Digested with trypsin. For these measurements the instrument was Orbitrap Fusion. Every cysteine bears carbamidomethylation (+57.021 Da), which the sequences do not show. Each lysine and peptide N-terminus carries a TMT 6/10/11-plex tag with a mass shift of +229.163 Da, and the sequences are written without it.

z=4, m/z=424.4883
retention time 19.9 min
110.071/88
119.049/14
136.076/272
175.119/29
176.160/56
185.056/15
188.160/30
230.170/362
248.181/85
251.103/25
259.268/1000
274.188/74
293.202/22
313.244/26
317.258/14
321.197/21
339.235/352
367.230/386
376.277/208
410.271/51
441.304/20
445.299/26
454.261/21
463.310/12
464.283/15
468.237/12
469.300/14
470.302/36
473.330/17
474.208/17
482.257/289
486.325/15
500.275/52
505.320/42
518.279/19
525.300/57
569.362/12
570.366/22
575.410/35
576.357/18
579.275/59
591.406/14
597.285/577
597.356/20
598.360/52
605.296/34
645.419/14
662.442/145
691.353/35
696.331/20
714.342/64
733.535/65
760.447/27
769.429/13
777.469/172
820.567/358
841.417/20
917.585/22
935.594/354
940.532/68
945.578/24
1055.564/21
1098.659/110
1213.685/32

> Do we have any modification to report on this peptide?
None to report.

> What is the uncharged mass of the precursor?
1693.924 Da [(m/z − 1.00728) × 4].

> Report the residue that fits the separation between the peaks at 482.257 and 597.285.
Delta = 115.028; match: aspartate (D) (residue mass 115.027).

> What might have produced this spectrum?
HDDYDSKK
How sure: almost certain, 99%
Lower-ranked matches: none

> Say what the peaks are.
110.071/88 Imm-H
119.049/14 ?
136.076/272 Imm-Y
175.119/29 ?
176.160/56 ?
185.056/15 ?
188.160/30 ?
230.170/362 tag ion
248.181/85 ?
251.103/25 ?
259.268/1000 ?
274.188/74 ?
293.202/22 ?
313.244/26 ?
317.258/14 ?
321.197/21 ?
339.235/352 a1+
367.230/386 b1+
376.277/208 y1+
410.271/51 ?
441.304/20 ?
445.299/26 int. SK
454.261/21 a2+
463.310/12 ?
464.283/15 ?
468.237/12 ?
469.300/14 ?
470.302/36 ?
473.330/17 ?
474.208/17 ?
482.257/289 b2+
486.325/15 ?
500.275/52 ?
505.320/42 ?
518.279/19 ?
525.300/57 ?
569.362/12 ?
570.366/22 ?
575.410/35 ?
576.357/18 ?
579.275/59 b3-H2O+
591.406/14 ?
597.285/577 b3+
597.356/20 ?
598.360/52 ?
605.296/34 ?
645.419/14 ?
662.442/145 ?
691.353/35 ?
696.331/20 ?
714.342/64 ?
733.535/65 y2+
760.447/27 ?
769.429/13 ?
777.469/172 ?
820.567/358 y3+
841.417/20 ?
917.585/22 y4-H2O+
935.594/354 y4+
940.532/68 ?
945.578/24 ?
1055.564/21 ?
1098.659/110 y5+
1213.685/32 y6+

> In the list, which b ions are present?
b1, b2 and b3.

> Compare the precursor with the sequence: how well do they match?
The calculated m/z equals 424.4884; accordingly, the error equals -0.2 ppm.